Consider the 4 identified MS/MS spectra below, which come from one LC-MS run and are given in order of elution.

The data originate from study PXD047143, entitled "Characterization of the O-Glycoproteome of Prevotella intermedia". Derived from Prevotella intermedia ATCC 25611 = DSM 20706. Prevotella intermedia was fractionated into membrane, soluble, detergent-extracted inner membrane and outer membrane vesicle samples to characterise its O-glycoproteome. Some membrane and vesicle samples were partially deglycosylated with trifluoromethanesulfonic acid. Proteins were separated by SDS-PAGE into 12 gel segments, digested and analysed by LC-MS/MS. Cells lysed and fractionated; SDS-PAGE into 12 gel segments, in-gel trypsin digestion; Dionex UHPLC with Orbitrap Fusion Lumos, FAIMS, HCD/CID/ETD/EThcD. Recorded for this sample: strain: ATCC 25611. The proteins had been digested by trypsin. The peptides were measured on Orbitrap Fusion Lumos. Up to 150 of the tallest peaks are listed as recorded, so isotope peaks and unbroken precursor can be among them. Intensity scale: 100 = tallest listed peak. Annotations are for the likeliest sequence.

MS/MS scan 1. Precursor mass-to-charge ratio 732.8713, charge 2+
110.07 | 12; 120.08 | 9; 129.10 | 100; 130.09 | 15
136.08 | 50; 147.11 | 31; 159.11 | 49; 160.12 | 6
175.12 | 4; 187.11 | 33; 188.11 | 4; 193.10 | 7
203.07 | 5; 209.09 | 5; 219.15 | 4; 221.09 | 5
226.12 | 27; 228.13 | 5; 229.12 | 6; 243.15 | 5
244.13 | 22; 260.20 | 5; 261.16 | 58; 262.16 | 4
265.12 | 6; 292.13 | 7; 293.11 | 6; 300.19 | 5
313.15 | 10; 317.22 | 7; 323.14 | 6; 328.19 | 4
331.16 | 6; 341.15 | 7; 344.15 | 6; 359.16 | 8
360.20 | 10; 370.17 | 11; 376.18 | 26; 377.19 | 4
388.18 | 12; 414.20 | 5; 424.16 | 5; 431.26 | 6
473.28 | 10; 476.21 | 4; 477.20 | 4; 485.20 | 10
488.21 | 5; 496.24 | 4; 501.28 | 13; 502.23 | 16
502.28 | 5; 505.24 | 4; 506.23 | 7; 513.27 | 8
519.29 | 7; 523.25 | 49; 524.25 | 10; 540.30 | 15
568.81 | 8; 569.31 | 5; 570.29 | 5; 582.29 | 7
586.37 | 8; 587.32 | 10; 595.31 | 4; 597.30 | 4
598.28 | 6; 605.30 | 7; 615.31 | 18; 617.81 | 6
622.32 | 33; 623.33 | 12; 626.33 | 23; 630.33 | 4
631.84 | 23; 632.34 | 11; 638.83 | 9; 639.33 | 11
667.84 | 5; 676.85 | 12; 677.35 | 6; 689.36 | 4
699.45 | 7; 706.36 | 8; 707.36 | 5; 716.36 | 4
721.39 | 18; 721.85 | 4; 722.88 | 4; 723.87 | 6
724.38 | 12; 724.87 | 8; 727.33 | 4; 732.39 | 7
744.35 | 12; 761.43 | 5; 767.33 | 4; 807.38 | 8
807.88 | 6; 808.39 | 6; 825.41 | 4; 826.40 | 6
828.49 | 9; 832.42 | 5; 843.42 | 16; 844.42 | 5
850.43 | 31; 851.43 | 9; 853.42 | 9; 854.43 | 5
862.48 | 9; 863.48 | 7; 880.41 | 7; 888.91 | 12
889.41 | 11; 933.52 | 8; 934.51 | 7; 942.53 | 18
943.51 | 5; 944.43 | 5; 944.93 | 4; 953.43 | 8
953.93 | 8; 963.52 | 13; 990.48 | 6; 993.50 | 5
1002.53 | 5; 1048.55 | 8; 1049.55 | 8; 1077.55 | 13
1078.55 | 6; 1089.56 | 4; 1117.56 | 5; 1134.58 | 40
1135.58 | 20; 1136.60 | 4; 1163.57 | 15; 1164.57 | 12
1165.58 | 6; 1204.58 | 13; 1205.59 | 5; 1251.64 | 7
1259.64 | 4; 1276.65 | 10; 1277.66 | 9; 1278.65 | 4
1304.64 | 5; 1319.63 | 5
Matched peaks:
mz,ion
147.11,y(1)+
261.16,y(2)+
376.18,y(3)+
523.25,y(4)+
622.32,y(5)+
721.39,y(6)+
850.43,y(7)+
963.52,y(8)+
1134.58,y(10)+
631.84,y(11)++
689.36,y(12)++
203.07,b(2)+
331.16,b(3)+
388.18,b(4)+
502.23,b(5)+
615.31,b(6)+
744.35,b(7)+
843.42,b(8)+
1089.56,b(10)+
1204.58,b(11)+
129.10,y(1)-H2O+
130.09,y(1)-NH3+
243.15,y(2)-H2O+
244.13,y(2)-NH3+
359.16,y(3)-NH3+
505.24,y(4)-H2O+
506.23,y(4)-NH3+
832.42,y(7)-H2O+
1117.56,y(10)-NH3+
313.15,b(3)-H2O+
370.17,b(4)-H2O+
485.20,b(5)-NH3+
597.30,b(6)-H2O+
598.28,b(6)-NH3+
825.41,b(8)-H2O+
826.40,b(8)-NH3+
587.32,a(6)+
716.36,a(7)+
723.87,precursor-H2O++
228.13,NI internal
229.12,EV internal
328.19,EVV internal
414.20,GNIE internal
476.21,VFDN internal
120.08,Imm-F
262.16,y(2)+ isotope
377.19,y(3)+ isotope
524.25,y(4)+ isotope
623.33,y(5)+ isotope
632.34,y(11)++ isotope
844.42,b(8)+ isotope
851.43,y(7)+ isotope
1135.58,y(10)+ isotope
1205.59,b(11)+ isotope
Best match: SDKGNIEVVFDNK 99%
Calculated monoisotopic mass: 1463.7256 Da

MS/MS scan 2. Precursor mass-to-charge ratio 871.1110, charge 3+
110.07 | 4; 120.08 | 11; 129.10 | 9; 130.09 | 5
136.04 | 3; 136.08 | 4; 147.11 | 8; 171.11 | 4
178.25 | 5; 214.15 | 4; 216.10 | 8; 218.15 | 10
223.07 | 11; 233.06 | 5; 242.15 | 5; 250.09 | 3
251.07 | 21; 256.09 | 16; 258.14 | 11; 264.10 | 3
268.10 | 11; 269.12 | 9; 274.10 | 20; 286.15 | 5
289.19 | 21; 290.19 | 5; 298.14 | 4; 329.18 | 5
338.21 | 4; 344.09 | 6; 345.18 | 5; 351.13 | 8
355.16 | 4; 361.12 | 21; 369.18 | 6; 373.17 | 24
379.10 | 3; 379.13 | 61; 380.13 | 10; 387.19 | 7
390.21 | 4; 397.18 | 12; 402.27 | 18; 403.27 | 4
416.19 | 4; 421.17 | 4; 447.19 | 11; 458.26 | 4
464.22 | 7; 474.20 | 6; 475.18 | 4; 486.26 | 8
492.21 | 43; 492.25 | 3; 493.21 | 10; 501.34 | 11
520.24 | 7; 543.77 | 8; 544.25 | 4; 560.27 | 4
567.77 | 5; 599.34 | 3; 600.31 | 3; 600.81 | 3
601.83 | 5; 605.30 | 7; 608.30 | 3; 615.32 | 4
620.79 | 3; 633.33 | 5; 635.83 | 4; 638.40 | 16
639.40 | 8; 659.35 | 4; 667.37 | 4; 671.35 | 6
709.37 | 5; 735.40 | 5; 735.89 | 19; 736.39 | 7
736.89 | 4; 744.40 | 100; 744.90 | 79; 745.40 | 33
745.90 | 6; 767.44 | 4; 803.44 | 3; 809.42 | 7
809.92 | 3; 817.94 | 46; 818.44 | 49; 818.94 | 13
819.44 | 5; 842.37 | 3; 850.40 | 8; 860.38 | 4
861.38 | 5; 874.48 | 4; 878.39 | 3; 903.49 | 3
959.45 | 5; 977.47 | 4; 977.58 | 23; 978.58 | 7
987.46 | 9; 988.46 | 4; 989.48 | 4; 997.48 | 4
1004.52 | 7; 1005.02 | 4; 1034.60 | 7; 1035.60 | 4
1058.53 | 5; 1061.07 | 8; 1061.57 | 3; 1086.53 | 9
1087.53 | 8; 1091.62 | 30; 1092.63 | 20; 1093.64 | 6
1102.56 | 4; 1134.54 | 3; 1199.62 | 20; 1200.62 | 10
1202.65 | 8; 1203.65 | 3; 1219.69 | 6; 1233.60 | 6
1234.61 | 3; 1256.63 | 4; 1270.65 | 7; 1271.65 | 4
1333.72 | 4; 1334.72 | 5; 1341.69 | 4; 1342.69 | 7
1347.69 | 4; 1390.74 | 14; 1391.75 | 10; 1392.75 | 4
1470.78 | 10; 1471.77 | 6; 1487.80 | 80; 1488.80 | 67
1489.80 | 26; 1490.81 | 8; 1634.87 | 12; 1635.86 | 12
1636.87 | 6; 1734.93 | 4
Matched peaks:
mz,ion
147.11,y(1)+
218.15,y(2)+
289.19,y(3)+
402.27,y(4)+
501.34,y(5)+
638.40,y(6)+
767.44,y(7)+
977.58,y(9)+
1034.60,y(10)+
1091.62,y(11)+
1219.69,y(12)+
1333.72,y(13)+
667.37,y(13)++
1390.74,y(14)+
1487.80,y(15)+
744.40,y(15)++
1634.87,y(16)+
817.94,y(16)++
251.07,b(2)+
379.13,b(3)+
492.21,b(4)+
605.30,b(5)+
878.39,b(8)+
129.10,y(1)-H2O+
130.09,y(1)-NH3+
1202.65,y(12)-NH3+
601.83,y(12)-NH3++
1470.78,y(15)-NH3+
735.40,y(15)-H2O++
735.89,y(15)-NH3++
809.42,y(16)-NH3++
233.06,b(2)-H2O+
361.12,b(3)-H2O+
474.20,b(4)-H2O+
475.18,b(4)-NH3+
860.38,b(8)-H2O+
959.45,b(9)-H2O+
136.04,a(1)+
223.07,a(2)+
351.13,a(3)+
464.22,a(4)+
850.40,a(8)+
171.11,AV internal
214.15,QL-CO internal
216.10,SQ internal
242.15,QL internal
256.09,DSA-H2O internal
258.14,SAV internal
269.12,PGN internal
274.10,DSA internal
329.18,SQL internal
373.17,DSAV internal
387.19,LDSA internal
397.18,PGNQ internal
416.19,FPGN internal
110.07,Imm-H
120.08,Imm-F
290.19,y(3)+ isotope
380.13,b(3)+ isotope
403.27,y(4)+ isotope
493.21,b(4)+ isotope
639.40,y(6)+ isotope
736.39,y(15)-NH3++ isotope
736.89,y(15)-NH3++ 2nd isotope
744.90,y(15)++ isotope
745.40,y(15)++ 2nd isotope
745.90,y(15)++ 3rd isotope
809.92,y(16)-NH3++ isotope
818.44,y(16)++ isotope
818.94,y(16)++ 2nd isotope
819.44,y(16)++ 3rd isotope
978.58,y(9)+ isotope
1035.60,y(10)+ isotope
1092.63,y(11)+ isotope
1093.64,y(11)+ 2nd isotope
1203.65,y(12)-NH3+ isotope
1334.72,y(13)+ isotope
1391.75,y(14)+ isotope
1392.75,y(14)+ 2nd isotope
1471.77,y(15)-NH3+ isotope
1488.80,y(15)+ isotope
1489.80,y(15)+ 2nd isotope
1490.81,y(15)+ 3rd isotope
1635.86,y(16)+ isotope
1636.87,y(16)+ 2nd isotope
Best match: M(diox)SQLLDSAVFPGNQGGPLEHVIAAK 90%
Calculated monoisotopic mass: 2610.3112 Da

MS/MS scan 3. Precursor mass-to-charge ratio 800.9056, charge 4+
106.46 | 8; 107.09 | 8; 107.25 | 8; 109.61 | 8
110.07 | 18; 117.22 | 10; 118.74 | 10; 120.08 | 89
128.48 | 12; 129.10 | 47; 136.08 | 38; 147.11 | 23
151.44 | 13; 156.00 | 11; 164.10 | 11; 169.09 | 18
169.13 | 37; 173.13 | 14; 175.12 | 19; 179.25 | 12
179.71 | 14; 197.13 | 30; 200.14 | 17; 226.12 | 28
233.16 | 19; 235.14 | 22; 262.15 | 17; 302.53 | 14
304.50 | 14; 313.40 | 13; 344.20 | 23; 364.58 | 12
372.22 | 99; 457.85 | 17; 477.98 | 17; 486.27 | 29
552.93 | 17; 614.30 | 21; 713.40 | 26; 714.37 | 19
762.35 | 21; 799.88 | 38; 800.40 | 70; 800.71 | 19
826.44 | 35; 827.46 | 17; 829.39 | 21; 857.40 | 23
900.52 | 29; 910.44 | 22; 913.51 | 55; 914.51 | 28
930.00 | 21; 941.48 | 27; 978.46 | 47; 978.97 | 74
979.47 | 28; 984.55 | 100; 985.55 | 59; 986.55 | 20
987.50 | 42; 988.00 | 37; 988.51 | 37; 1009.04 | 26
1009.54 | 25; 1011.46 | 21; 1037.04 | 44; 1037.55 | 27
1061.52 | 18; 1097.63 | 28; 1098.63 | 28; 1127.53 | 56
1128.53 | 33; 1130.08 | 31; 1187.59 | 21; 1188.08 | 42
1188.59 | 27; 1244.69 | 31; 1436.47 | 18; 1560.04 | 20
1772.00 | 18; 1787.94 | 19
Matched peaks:
mz,ion
147.11,y(1)+
372.22,y(3)+
486.27,y(4)+
713.40,y(6)+
913.51,y(8)+
984.55,y(9)+
1097.63,y(10)+
1244.69,y(11)+
930.00,y(16)++
987.50,y(17)++
1037.04,y(18)++
1130.08,y(20)++
197.13,b(2)+
344.20,b(3)+
826.44,b(8)+
941.48,b(9)+
1127.53,b(11)+
978.46,b(18)++
1187.59,b(22)++
129.10,y(1)-H2O+
169.13,a(2)+
200.14,AK internal
226.12,PQ internal
614.30,PFGPTN internal
110.07,Imm-H
120.08,Imm-F
136.08,Imm-Y
914.51,y(8)+ isotope
985.55,y(9)+ isotope
986.55,y(9)+ 2nd isotope
988.00,y(17)++ isotope
1037.55,y(18)++ isotope
1098.63,y(10)+ isotope
1128.53,b(11)+ isotope
1188.08,b(22)++ isotope
1188.59,b(22)++ 2nd isotope
Best match: VPFGPTNLN(deam)GEVDDAKYHFIASLNLNPQK isolated at M+1 90%
Calculated monoisotopic mass: 3198.5986 Da

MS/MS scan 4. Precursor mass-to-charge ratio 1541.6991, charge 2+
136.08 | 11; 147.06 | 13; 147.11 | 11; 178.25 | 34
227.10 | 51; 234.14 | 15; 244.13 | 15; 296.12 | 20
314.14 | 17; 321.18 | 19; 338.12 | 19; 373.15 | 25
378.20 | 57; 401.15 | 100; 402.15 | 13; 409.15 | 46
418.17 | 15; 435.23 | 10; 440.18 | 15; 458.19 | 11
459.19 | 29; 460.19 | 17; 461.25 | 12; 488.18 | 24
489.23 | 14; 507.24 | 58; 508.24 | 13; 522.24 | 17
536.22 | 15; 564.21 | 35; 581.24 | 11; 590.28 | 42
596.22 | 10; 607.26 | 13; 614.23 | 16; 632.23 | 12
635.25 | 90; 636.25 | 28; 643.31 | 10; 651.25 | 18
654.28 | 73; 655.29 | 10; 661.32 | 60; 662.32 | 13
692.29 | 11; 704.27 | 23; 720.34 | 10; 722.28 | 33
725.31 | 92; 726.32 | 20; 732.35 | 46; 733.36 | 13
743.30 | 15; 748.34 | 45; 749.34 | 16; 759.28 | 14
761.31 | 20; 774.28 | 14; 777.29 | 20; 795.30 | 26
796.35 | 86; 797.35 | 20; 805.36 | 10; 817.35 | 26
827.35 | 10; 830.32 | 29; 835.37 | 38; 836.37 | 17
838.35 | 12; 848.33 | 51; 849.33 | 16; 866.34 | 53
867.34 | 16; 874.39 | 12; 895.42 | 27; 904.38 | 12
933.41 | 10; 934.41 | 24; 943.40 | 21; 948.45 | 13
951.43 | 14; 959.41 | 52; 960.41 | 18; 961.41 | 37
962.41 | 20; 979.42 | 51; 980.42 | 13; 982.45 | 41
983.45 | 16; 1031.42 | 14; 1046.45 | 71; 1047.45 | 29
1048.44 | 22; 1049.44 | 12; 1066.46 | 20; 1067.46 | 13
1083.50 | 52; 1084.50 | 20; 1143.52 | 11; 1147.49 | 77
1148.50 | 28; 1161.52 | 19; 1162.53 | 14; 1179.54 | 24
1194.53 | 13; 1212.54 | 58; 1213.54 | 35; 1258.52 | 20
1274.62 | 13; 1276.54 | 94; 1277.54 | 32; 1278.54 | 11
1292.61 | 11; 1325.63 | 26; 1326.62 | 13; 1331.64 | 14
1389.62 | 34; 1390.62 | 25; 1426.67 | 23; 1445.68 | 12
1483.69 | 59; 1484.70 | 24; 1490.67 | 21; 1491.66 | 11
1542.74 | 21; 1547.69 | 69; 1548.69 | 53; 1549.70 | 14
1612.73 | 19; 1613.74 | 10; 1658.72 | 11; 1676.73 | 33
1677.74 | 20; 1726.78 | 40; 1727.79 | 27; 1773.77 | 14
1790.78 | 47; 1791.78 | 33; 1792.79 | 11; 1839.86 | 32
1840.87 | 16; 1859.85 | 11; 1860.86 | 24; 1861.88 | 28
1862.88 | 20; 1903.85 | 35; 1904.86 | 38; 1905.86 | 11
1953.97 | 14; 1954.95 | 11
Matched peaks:
mz,ion
147.11,y(1)+
234.14,y(2)+
321.18,y(3)+
378.20,y(4)+
507.24,y(5)+
654.28,y(6)+
725.31,y(7)+
796.35,y(8)+
959.41,y(9)+
1046.45,y(10)+
1147.49,y(11)+
1276.54,y(12)+
1389.62,y(13)+
1490.67,y(14)+
1547.69,y(15)+
1676.73,y(16)+
1790.78,y(17)+
1903.85,y(18)+
458.19,b(5)+
632.23,b(6)+
795.30,b(7)+
866.34,b(8)+
979.42,b(9)+
1066.46,b(10)+
1179.54,b(11)+
1292.61,b(12)+
489.23,y(5)-H2O+
590.28,y(6)-CH4SO+
661.32,y(7)-CH4SO+
732.35,y(8)-CH4SO+
895.42,y(9)-CH4SO+
982.45,y(10)-CH4SO+
1083.50,y(11)-CH4SO+
1212.54,y(12)-CH4SO+
1258.52,y(12)-H2O+
1325.63,y(13)-CH4SO+
1426.67,y(14)-CH4SO+
1483.69,y(15)-CH4SO+
1612.73,y(16)-CH4SO+
1658.72,y(16)-H2O+
1726.78,y(17)-CH4SO+
1839.86,y(18)-CH4SO+
440.18,b(5)-H2O+
614.23,b(6)-H2O+
777.29,b(7)-H2O+
848.33,b(8)-H2O+
961.41,b(9)-H2O+
1048.44,b(10)-H2O+
1161.52,b(11)-H2O+
1274.62,b(12)-H2O+
838.35,a(8)+
951.43,a(9)+
227.10,PE internal
296.12,SPE-H2O internal
314.14,SPE internal
338.12,C(pam)Y internal
401.15,PEC(pam) internal
409.15,C(pam)YA internal
435.23,YAIS internal
488.18,SPEC(pam) internal
522.24,C(pam)YAI internal
564.21,PEC(pam)Y internal
635.25,PEC(pam)YA internal
748.34,PEC(pam)YAI internal
136.08,Imm-Y
402.15,PEC(pam) internal isotope
508.24,y(5)+ isotope
636.25,PEC(pam)YA internal isotope
662.32,y(7)-CH4SO+ isotope
726.32,y(7)+ isotope
733.36,y(8)-CH4SO+ isotope
749.34,PEC(pam)YAI internal isotope
797.35,y(8)+ isotope
849.33,b(8)-H2O+ isotope
867.34,b(8)+ isotope
960.41,y(9)+ isotope
962.41,b(9)-H2O+ isotope
980.42,b(9)+ isotope
983.45,y(10)-CH4SO+ isotope
1047.45,y(10)+ isotope
1049.44,b(10)-H2O+ isotope
1067.46,b(10)+ isotope
1084.50,y(11)-CH4SO+ isotope
1148.50,y(11)+ isotope
1162.53,b(11)-H2O+ isotope
1213.54,y(12)-CH4SO+ isotope
1277.54,y(12)+ isotope
1278.54,y(12)+ 2nd isotope
1326.62,y(13)-CH4SO+ isotope
1390.62,y(13)+ isotope
1484.70,y(15)-CH4SO+ isotope
1491.66,y(14)+ isotope
1548.69,y(15)+ isotope
1549.70,y(15)+ 2nd isotope
1613.74,y(16)-CH4SO+ isotope
1677.74,y(16)+ isotope
1727.79,y(17)-CH4SO+ isotope
1791.78,y(17)+ isotope
1792.79,y(17)+ 2nd isotope
1840.87,y(18)-CH4SO+ isotope
1904.86,y(18)+ isotope
1905.86,y(18)+ 2nd isotope
Best match: GSSPEC(pam)YAISLLNEGTIETSYAAM(ox)EGSSK 90%
Calculated monoisotopic mass: 3081.3795 Da